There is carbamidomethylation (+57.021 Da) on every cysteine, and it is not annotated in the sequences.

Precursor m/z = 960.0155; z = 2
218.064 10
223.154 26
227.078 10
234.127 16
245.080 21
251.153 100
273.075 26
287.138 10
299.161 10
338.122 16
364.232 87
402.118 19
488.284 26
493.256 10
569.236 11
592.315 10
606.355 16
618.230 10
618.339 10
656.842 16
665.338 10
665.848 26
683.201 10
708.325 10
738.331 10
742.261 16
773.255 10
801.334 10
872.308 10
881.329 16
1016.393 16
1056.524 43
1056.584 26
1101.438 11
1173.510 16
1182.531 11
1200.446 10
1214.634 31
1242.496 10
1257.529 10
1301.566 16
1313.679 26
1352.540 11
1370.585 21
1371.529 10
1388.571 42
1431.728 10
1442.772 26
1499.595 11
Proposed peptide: LHIIEVGTPATGNQPFPK 90%
Mods: none
Calculated monoisotopic mass: 1918.0312 Da
Order taken from the database: L1-H2, I4-E5, V6-T8, P9-Q14, P15-K18
Explained peaks: 223.15 a2 | 251.15 b2 | 364.23 b3 | 488.28 y4 | 606.36 b5 | 1056.52 y10 | 1313.68 y13 | 1431.73 b14

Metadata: Biological source: Oncorhynchus mykiss. Posterior intestinal mucosa scraped, pooled from 3 fish, lysed in urea/thiourea/CHAPS buffer, FASP digestion with trypsin/Lys-C, iRT peptides spiked; microflow C18 LC on TripleTOF 5600+, information-dependent acquisition (Top-40) for library, SWATH for quantification. Conditions of this sample: material: posterior intestinal mucosa; treatment: Yersinia ruckeri biotype 1 (CSF007-82) bath exposure; time: 3 days post exposure; extract: FASP tryptic digest. Protein cleavage by trypsin. Recorded on TripleTOF 5600.